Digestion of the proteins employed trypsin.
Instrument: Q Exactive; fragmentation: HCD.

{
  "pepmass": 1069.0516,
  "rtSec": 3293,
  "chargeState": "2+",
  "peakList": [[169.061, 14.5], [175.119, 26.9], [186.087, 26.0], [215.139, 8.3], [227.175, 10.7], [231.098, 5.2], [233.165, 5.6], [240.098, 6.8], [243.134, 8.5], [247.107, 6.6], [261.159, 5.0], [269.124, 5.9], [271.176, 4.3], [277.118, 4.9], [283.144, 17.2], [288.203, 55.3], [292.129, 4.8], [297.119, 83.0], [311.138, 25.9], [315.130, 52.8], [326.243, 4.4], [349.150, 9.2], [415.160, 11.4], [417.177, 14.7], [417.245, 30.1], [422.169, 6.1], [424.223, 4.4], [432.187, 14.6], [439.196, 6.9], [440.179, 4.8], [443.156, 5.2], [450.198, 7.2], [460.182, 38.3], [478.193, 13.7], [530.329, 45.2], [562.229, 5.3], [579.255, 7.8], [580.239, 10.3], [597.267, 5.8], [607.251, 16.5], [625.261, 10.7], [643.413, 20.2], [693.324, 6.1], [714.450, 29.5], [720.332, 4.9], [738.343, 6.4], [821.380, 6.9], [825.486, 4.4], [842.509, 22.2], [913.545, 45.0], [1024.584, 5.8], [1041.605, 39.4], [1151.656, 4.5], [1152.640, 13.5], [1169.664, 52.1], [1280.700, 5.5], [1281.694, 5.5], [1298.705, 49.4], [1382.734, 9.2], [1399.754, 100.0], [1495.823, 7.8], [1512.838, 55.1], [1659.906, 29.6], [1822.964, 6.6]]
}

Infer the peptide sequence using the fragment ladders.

The precursor ion at m/z 1069.0516 carries charge 2+, so its neutral mass is 2136.089 Da.

From a start of water plus a proton (19.018), the y ions read from the C-terminal end:
y1 175.119: +156.101 = R
y2 288.203: +113.084 = L/I
y3 417.245: +129.042 = E
y4 530.329: +113.084 = L/I
y5 643.413: +113.084 = L/I
y6 714.450: +71.037 = A
y7 842.509: +128.059 = Q
y8 913.545: +71.036 = A
y9 1041.605: +128.060 = Q
y10 1169.664: +128.059 = Q
y11 1298.705: +129.041 = E
y12 1399.754: +101.049 = T
y13 1512.838: +113.084 = L/I
y14 1659.906: +147.068 = F
y15 1822.964: +163.058 = Y
Intact peptide (MH+) less the final y ion: 314.13 = perhaps Q + W (order unknown)

b series, read from the N-terminus, beginning at a proton (1.007):
b ion 315.130: +314.123 = perhaps Q + W (order unknown)
b ion 478.193: +163.063 = Y
b ion 625.261: +147.068 = F
b ion 738.343: +113.082 = L/I

The steps fix (314.123 Da)YFLTEQQAQALLELR, where a mass stands for residues that they leave open. Leu and Ile weigh the same, so both are written L.

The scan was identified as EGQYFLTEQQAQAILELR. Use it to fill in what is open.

314.123 = EGQ (calculated 314.123)
Whole peptide: calculated 2136.085 Da, measured 2136.089.

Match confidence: 99%
Matched peaks:
175.119 → y1
288.203 → y2
417.245 → y3
530.329 → y4
643.413 → y5
714.450 → y6
842.509 → y7
913.545 → y8
1041.605 → y9
1169.664 → y10
1298.705 → y11
1399.754 → y12
1512.838 → y13
1659.906 → y14
1822.964 → y15
315.130 → b3
478.193 → b4
625.261 → b5
738.343 → b6
271.176 → y2-NH3
825.486 → y7-NH3
1024.584 → y9-NH3
1151.656 → y10-H2O
1152.640 → y10-NH3
1280.700 → y11-H2O
1382.734 → y12-NH3
1495.823 → y13-NH3
169.061 → b2-H2O
297.119 → b3-H2O
460.182 → b4-H2O
607.251 → b5-H2O
720.332 → b6-H2O
821.380 → b7-H2O
450.198 → a4
597.267 → a5
186.087 → int(GQ)
215.139 → int(LT)
227.175 → int(IL)
231.098 → int(TE)
233.165 → int(FL-CO)
243.134 → int(LE)
261.159 → int(FL)
283.144 → int(YF-CO)
292.129 → int(QY)
311.138 → int(YF)
349.150 → int(GQY)
424.223 → int(YFL)
439.196 → int(QYF)
1281.694 → y11-H2O 13C